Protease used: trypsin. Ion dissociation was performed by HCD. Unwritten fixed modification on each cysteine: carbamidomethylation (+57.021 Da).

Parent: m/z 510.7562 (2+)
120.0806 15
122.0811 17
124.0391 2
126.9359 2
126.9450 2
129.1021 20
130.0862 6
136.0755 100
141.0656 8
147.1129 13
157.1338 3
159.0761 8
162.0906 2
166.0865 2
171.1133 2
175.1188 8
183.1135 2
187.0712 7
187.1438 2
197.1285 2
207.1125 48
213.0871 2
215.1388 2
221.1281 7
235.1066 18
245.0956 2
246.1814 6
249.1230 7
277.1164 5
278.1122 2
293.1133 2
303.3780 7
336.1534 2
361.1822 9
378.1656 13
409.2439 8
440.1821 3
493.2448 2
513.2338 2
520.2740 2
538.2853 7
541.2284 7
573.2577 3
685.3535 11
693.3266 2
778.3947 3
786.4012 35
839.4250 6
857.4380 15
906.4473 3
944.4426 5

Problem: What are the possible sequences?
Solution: YATFEYVK [0.99]

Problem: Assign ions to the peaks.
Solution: 136.0755: Imm-Y, 207.1125: a2, 786.4012: y6, 129.1021: y1-H2O, 235.1066: b2, 120.0806: Imm-F, 857.4380: y7, 378.1656: internal-TFE, 147.1129: y1, 685.3535: y5, 409.2439: y3, 538.2853: y4, 541.2284: internal-TFEY, 249.1230: internal-TF, 221.1281: internal-TF-CO, 246.1814: y2, 839.4250: y7-H2O, 130.0862: y1-NH3, 277.1164: internal-FE, 440.1821: internal-FEY, 520.2740: y4-H2O, 336.1534: b3, 293.1133: internal-EY